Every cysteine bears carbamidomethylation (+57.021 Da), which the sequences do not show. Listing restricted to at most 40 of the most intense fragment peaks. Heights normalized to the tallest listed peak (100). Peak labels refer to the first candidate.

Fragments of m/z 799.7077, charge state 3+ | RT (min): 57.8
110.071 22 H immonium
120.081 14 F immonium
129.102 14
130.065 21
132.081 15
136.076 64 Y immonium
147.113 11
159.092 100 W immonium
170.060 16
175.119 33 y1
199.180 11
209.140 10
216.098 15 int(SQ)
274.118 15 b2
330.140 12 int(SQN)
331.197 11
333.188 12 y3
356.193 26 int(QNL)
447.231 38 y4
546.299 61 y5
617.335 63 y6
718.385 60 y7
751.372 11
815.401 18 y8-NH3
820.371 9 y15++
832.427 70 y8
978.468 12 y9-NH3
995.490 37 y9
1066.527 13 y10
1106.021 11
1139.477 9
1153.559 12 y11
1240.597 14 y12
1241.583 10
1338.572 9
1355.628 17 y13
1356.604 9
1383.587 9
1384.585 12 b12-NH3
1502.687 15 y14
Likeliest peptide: WSQNLQHFDSSAYNTAVNSAR picked at isotope +1 (confidence 0.90)
PTMs: none | Molecular formula: C103H150N32O35 | Share of listed intensity explained: 81% | Species: Homo sapiens | Residues the ladder does not order: W1-S2, Q3-Q6, S19-A20

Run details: Sample organism: Homo sapiens. Sample conditions: clinical group: histologically normal; time: adult; material: urinary bladder; extract: basic reversed-phase peptide fractionation; method: basic reversed-phase fractionation, LTQ Orbitrap Elite; fraction: 17. Fragmented using HCD.